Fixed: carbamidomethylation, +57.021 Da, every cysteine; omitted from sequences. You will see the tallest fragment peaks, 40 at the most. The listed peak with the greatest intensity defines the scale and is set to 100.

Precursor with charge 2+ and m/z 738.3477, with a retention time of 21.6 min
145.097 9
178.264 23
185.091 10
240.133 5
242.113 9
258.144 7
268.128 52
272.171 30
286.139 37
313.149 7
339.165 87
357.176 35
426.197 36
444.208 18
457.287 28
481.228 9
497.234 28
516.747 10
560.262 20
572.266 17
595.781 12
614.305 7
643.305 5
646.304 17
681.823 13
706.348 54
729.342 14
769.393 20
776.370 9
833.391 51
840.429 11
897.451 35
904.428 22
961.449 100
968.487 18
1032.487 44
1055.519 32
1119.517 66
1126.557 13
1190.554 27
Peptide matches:
#1 [Acetyl]-AATASAGAGGM[Oxidation]DGKPR	99%
Calculated mass: 1474.6834 Da | Share of listed intensity explained: 95% | Cleavages seen: 11 of 15 | Protein: Mitochondrial 2-oxoglutarate/malate carrier protein (SLC25A11, A0A096P2I5)
Peaks accounted for: y2+ at 272.171; y4+ at 457.287; y7+ at 776.370; y8+ at 833.391; y9+ at 904.428; y10+ at 961.449; y10++ at 481.228; y11+ at 1032.487; y11++ at 516.747; y12+ at 1119.517; y12++ at 560.262; y13+ at 1190.554; y13++ at 595.781; y14++ at 646.304; y15++ at 681.823; b2+ at 185.091; b3+ at 286.139; b4+ at 357.176; b5+ at 444.208; b7+ at 572.266; b8+ at 643.305; y8-CH4SO+ at 769.393; y9-CH4SO+ at 840.429; y10-CH4SO+ at 897.451; y11-CH4SO+ at 968.487; y12-CH4SO+ at 1055.519; y13-CH4SO+ at 1126.557; y14-CH4SO++ at 614.305; b3-H2O+ at 268.128; b4-H2O+ at 339.165; b5-H2O+ at 426.197; b6-H2O+ at 497.234; a3+ at 258.144; parent-CH4SO++ at 706.348; parent-H2O++ at 729.342

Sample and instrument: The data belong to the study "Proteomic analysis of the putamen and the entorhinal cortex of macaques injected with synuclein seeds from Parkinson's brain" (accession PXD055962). Baboons were injected in the striatum with small or large alpha-synuclein proteopathic seeds purified from Parkinson's disease brains to study prion-like spreading in primates. Proteomics of the putamen (local) and entorhinal cortex (distant) was performed to assess temporal and spatial responses to seed injection. The sample: organism: Papio (baboon). The proteins underwent trypsin digestion. Fragmentation was carried out by HCD, with Orbitrap Fusion Lumos as the instrument.